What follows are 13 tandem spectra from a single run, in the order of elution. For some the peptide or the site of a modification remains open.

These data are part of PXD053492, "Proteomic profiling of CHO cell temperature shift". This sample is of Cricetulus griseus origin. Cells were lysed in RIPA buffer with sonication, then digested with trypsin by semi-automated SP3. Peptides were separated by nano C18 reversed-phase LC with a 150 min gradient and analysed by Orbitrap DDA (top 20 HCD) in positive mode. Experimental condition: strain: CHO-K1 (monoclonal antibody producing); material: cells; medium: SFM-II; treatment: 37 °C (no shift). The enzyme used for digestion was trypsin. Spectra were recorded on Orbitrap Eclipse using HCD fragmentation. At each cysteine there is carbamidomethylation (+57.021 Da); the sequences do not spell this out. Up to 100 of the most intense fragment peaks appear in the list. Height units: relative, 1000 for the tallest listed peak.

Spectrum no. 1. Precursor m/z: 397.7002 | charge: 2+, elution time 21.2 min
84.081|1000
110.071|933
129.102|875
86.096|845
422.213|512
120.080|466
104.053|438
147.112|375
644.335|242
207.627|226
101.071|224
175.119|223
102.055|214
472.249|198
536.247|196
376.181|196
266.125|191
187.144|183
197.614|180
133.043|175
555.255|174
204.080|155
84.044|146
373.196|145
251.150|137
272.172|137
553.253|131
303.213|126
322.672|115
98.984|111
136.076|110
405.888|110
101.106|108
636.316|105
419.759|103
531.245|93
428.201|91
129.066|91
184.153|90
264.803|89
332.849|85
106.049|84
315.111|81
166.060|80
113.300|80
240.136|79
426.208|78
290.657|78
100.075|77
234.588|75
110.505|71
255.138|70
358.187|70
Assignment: not identified
Neutral mass: 793.386 Da

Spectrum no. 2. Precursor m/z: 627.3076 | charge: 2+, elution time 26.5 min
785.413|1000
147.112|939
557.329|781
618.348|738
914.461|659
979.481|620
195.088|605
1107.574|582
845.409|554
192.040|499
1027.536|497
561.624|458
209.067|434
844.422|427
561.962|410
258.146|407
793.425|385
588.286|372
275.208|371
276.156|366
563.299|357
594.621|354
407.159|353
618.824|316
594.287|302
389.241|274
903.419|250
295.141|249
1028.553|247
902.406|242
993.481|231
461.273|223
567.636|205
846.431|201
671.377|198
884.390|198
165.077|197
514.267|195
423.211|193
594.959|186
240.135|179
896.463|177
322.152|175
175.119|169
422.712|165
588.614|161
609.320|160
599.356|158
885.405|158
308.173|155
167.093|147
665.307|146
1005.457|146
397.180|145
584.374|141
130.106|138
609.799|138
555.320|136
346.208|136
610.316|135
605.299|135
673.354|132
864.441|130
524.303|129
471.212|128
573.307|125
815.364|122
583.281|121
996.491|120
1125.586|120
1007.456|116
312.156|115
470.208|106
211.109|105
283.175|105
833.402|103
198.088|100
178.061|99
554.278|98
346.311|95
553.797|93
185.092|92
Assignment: unknown
Neutral mass: 1252.601 Da

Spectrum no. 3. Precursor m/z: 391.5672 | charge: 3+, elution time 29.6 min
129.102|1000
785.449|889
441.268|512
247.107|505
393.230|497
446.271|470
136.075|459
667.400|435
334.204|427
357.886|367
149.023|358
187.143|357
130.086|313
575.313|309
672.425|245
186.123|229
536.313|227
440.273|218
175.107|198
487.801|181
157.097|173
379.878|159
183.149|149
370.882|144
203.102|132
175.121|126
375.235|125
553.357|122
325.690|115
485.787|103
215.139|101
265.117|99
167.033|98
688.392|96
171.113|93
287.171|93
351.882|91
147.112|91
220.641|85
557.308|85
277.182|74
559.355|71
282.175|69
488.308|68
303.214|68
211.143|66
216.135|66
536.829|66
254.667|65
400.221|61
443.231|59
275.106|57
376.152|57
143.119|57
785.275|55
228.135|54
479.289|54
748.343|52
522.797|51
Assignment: unassigned
Neutral mass: 1171.680 Da

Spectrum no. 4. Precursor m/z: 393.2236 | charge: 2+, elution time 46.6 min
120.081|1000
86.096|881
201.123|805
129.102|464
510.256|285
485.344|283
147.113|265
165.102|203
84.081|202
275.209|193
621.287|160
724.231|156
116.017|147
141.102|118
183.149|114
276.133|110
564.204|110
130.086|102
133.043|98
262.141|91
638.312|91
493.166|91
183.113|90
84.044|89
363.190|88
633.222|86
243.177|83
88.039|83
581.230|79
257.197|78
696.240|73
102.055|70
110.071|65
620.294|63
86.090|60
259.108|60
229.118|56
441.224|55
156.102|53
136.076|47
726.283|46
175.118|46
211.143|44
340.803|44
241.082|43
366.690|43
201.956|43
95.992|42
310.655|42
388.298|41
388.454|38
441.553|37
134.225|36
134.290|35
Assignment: none found
Neutral mass: 784.433 Da

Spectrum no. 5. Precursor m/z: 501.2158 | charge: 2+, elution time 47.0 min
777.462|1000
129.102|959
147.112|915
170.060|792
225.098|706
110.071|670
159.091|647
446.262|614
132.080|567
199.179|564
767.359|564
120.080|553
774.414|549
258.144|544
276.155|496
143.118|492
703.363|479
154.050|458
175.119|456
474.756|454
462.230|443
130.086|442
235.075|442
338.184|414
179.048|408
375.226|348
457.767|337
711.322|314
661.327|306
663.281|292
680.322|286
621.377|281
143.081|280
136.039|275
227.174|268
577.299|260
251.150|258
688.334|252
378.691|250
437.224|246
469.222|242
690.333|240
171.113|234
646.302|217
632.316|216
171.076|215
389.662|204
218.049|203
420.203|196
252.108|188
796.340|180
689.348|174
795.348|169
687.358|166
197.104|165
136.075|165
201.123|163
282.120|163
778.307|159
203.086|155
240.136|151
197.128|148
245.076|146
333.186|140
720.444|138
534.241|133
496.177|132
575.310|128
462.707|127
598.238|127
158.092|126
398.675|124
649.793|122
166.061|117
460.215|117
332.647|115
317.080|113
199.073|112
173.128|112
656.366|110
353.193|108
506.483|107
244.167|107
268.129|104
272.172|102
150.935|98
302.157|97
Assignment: no confident match
Neutral mass: 1000.417 Da

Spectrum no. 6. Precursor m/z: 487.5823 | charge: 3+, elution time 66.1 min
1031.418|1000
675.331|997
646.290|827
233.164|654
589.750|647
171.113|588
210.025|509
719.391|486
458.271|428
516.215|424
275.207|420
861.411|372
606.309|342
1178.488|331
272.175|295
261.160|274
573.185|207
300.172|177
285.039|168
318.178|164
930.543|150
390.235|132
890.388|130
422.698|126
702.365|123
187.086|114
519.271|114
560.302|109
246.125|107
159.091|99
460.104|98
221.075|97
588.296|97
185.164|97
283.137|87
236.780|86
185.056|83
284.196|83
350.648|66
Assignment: none found
Neutral mass: 1459.725 Da

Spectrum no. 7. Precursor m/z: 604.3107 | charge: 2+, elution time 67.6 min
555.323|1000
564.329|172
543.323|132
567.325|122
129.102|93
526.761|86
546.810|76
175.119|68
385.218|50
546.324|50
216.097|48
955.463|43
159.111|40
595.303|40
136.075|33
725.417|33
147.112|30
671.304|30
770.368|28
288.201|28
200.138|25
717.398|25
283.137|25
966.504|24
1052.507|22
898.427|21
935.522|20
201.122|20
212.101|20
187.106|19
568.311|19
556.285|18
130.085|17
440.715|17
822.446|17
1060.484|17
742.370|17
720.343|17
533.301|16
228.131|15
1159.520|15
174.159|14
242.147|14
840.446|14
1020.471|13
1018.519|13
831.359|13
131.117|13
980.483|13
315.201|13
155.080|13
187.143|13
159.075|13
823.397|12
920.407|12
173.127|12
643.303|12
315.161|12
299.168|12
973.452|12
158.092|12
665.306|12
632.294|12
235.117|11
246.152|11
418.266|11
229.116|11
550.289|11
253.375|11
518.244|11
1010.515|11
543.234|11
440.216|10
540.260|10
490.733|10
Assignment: not identified
Neutral mass: 1206.607 Da

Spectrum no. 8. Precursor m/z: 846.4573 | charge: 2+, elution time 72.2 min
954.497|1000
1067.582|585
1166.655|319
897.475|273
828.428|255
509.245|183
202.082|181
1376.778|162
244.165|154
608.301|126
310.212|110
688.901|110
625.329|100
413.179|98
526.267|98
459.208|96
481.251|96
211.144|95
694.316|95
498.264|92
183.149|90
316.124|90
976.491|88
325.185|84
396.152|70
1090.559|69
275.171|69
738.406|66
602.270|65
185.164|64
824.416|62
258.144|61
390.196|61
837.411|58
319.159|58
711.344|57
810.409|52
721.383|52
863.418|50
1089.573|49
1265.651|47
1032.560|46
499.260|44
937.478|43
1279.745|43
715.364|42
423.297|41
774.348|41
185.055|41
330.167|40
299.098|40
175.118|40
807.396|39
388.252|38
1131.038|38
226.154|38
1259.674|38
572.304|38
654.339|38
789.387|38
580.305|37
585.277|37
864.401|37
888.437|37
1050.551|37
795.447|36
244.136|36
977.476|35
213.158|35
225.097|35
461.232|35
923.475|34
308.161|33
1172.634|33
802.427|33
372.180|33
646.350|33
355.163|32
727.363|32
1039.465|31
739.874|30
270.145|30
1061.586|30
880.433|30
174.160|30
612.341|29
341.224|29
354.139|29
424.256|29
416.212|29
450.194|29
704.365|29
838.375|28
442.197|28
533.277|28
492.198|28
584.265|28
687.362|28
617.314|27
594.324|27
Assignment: no confident match
Neutral mass: 1690.900 Da

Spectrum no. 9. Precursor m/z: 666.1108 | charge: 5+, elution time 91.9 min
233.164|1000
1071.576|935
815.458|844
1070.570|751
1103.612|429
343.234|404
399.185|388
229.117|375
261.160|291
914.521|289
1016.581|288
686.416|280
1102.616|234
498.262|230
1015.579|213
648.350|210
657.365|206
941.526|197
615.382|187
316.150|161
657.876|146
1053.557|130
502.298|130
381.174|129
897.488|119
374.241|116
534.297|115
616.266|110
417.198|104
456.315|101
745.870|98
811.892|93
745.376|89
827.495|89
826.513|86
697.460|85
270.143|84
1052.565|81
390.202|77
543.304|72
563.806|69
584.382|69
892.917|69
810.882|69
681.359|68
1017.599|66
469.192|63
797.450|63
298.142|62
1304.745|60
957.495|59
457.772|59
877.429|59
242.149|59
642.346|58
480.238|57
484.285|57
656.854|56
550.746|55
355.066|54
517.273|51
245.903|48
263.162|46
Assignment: AYAANSHQEQMLAQYMESFTQGSIEAHKR (confidence 60%)
Neutral mass: 3325.518 Da
Fragment assignments: 550.746 = b10²⁺, 563.806 = y10²⁺, 616.266 = b11²⁺, 745.376 = y13²⁺, 897.488 = y8

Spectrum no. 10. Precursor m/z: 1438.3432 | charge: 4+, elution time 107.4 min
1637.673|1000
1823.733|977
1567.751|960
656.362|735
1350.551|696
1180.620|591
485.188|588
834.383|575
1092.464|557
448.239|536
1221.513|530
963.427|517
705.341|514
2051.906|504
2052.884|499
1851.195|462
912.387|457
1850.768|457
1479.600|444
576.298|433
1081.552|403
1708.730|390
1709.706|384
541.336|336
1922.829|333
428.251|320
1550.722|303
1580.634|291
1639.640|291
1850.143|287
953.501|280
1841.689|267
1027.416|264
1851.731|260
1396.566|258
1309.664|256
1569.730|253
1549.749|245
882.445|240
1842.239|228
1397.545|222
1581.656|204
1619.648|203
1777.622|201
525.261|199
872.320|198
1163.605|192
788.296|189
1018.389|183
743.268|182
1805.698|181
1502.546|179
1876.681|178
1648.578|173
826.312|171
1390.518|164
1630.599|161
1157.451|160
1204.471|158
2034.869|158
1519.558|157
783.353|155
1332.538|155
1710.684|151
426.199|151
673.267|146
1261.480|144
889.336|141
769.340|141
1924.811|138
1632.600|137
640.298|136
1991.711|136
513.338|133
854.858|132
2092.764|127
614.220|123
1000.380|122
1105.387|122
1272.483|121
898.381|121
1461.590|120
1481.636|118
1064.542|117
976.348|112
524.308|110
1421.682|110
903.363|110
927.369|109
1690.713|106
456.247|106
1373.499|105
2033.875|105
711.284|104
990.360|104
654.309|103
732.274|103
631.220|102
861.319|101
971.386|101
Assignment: unknown
Neutral mass: 5749.344 Da

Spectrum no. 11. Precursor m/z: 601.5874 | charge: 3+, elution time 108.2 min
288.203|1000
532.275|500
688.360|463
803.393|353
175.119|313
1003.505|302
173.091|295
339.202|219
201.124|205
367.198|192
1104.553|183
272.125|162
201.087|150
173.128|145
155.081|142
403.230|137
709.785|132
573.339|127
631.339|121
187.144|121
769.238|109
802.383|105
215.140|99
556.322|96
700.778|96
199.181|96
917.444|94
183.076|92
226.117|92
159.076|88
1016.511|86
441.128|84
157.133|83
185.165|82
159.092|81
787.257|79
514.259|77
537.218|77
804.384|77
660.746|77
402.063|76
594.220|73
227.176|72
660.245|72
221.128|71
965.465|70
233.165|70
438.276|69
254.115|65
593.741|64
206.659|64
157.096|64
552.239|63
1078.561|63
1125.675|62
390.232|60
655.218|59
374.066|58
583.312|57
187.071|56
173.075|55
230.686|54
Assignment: no confident match
Neutral mass: 1801.740 Da

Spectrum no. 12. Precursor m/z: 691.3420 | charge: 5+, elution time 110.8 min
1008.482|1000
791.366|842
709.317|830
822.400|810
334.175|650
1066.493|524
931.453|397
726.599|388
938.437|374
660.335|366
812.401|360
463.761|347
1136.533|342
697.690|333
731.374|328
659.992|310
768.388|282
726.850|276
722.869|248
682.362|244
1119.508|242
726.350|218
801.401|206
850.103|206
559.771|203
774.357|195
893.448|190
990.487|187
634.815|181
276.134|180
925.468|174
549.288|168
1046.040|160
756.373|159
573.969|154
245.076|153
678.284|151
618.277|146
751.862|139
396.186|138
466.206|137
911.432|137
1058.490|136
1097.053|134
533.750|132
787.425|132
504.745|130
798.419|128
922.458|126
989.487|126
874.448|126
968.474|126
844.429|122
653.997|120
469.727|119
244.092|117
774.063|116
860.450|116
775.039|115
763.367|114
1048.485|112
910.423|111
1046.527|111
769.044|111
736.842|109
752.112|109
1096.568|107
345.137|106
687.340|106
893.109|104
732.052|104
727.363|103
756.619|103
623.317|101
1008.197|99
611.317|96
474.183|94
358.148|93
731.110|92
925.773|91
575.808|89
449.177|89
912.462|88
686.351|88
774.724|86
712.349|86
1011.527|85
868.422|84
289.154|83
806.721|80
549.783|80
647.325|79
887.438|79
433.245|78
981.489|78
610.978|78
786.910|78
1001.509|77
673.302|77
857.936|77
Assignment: no confident match
Neutral mass: 3451.674 Da
Seems to contain ions of: QHEAPDLFQWLCSDSLK/3 at m/z 691.99, with 466.206 = b4, 549.288 = y5, 678.284 = b6, 709.317 = y6, 791.366 = b7, 822.400 = y7, 938.437 = b8, 1008.482 = y8, 1066.493 = b9, 1136.533 = y9

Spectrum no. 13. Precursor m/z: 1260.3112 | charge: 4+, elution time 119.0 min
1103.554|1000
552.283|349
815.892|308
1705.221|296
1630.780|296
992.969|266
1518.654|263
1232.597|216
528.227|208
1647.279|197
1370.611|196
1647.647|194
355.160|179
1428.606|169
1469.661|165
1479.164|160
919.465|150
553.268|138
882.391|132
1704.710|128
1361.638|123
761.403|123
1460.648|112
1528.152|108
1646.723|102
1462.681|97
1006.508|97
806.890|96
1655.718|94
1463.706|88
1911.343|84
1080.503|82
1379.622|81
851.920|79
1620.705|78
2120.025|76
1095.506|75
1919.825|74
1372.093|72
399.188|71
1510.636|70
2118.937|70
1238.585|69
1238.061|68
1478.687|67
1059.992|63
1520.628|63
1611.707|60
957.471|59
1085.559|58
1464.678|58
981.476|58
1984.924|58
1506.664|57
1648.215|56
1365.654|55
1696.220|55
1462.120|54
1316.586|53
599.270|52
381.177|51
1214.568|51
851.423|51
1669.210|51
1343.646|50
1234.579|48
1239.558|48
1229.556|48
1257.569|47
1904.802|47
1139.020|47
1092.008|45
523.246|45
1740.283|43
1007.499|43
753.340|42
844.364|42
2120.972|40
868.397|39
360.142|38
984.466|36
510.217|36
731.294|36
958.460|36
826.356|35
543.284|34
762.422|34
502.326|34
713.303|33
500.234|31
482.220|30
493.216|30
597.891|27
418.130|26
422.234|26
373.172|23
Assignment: unidentified
Neutral mass: 5037.216 Da